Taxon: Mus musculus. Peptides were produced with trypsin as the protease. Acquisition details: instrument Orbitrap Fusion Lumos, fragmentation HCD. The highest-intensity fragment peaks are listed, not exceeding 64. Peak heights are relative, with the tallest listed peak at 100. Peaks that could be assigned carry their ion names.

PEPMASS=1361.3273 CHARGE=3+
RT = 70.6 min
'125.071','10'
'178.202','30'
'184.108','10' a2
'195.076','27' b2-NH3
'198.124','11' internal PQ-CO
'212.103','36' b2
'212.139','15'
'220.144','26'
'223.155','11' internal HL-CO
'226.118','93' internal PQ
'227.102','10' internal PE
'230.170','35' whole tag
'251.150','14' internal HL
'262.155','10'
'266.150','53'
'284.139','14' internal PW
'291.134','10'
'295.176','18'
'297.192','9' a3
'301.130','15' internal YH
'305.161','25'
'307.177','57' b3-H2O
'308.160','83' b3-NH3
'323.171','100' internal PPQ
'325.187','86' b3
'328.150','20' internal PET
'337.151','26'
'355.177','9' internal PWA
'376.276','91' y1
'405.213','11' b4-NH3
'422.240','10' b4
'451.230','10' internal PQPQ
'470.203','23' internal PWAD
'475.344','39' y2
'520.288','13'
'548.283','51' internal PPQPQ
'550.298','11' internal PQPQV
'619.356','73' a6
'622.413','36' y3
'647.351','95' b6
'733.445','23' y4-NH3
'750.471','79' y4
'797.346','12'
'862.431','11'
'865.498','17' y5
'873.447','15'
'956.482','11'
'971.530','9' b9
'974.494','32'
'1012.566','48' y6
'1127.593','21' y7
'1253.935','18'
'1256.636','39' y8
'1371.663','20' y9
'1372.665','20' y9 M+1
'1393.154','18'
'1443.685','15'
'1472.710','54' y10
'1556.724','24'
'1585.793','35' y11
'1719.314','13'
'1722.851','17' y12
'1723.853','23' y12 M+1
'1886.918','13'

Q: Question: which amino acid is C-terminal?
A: Lysine, written K.

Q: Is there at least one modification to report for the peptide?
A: Yes; a TMT 6/10/11-plex tag on K34.

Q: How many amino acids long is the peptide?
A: Peptide length = 34 residues.

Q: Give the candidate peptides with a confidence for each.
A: NPLPPQPQVPETPWADEGGSVYHLTDEDFDQFVK(+229.16) (0.99)

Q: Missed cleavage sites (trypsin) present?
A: The peptide contains none.

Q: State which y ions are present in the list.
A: y1, y2, y3, y4, y5, y6, y7, y8, y9, y10, y11 and y12.

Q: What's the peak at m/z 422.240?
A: m/z 422.240 is labelled b4, which refers to the first 4 residues (NPLP), charge 1+.